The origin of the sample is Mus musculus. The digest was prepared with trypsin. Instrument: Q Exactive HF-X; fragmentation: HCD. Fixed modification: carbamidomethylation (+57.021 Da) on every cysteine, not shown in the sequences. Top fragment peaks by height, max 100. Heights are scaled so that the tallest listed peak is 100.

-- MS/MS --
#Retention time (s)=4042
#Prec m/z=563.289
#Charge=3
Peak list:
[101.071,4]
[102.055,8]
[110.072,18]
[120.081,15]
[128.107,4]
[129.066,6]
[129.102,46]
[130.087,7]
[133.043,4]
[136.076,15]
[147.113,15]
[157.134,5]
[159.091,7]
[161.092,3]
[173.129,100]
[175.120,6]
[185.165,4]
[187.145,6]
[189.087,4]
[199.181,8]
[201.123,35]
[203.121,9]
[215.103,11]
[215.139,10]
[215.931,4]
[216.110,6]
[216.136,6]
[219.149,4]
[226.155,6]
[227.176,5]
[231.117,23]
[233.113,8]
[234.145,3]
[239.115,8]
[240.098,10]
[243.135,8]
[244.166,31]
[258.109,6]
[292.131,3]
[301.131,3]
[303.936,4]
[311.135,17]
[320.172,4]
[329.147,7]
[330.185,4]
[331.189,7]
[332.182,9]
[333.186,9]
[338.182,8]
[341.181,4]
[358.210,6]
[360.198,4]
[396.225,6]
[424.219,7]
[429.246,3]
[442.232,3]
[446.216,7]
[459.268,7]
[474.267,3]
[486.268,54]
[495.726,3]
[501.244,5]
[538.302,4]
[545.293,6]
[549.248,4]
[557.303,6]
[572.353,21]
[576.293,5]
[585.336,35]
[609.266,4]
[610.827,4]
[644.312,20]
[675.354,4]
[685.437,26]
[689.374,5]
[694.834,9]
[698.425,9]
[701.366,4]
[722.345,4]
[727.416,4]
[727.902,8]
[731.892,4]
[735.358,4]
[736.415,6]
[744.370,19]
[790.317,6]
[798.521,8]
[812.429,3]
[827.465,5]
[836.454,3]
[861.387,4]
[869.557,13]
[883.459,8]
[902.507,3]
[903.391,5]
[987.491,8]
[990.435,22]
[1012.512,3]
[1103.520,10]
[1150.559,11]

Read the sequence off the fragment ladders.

Neutral mass 1686.845 Da (precursor m/z 563.289, 3+).

Beginning at water plus a proton (19.018), read the y ions from the C-terminus:
y1 147.113: +128.095 = K
y2 244.166: +97.053 = P
y3 358.210: +114.044 = N
y4 429.246: +71.036 = A
y5 486.268: +57.022 = G
y6 585.336: +99.068 = V
y7 698.425: +113.089 = L/I
y8 827.465: +129.040 = E
y9 987.491: +160.026 = C(+57.02)
y10 1150.559: +163.068 = Y
Delta (MH+ - last y): 537.29 = a gap, not read here

b series, read from the N-terminus, starting from a proton (1.007):
b2 201.123: +200.116 = perhaps L/I + S, or T + V (order unknown)
b? 538.302: +337.179 = a gap, not read here
b? 701.366: +163.064 = Y
b? 861.387: +160.021 = C(+57.02)
b? 990.435: +129.048 = E
b? 1103.520: +113.085 = L/I

Partial sequence: [gap 200.116][gap 337.179]YCELVGANPK. L is written for L/I.

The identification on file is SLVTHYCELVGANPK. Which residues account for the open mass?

SL weighs 200.116, for the gap of 200.116.
VTH weighs 337.175, for the gap of 337.179.
Whole peptide: calculated 1686.840 Da, measured 1686.845.

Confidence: almost certain, 99%
Peak assignments: y1 at 147.11 | y2 at 244.17 | y3 at 358.21 | y4 at 429.25 | y5 at 486.27 | y6 at 585.34 | y7 at 698.43 | y8 at 827.47 | y9 at 987.49 | y10 at 1150.56 | y11 2+ at 644.31 | y12 2+ at 694.83 | y13 2+ at 744.37 | b2 at 201.12 | b5 at 538.30 | b6 at 701.37 | b7 at 861.39 | b8 at 990.44 | b8 2+ at 495.73 | b9 at 1103.52 | y1-H2O at 129.10 | y1-NH3 at 130.09 | y2-H2O at 226.16 | y3-NH3 at 341.18 | y13-H2O 2+ at 735.36 | a2 at 173.13 | int GA-CO at 101.07 | int GA at 129.07 | int EL-CO at 215.14 | int TH at 239.12 | int EL at 243.14 | int HY at 301.13 | int VTH-H2O at 320.17 | int VTH at 338.18 | int VTHY at 501.24 | imm. E at 102.06 | imm. H at 110.07 | imm. C(cam) at 133.04 | imm. Y at 136.08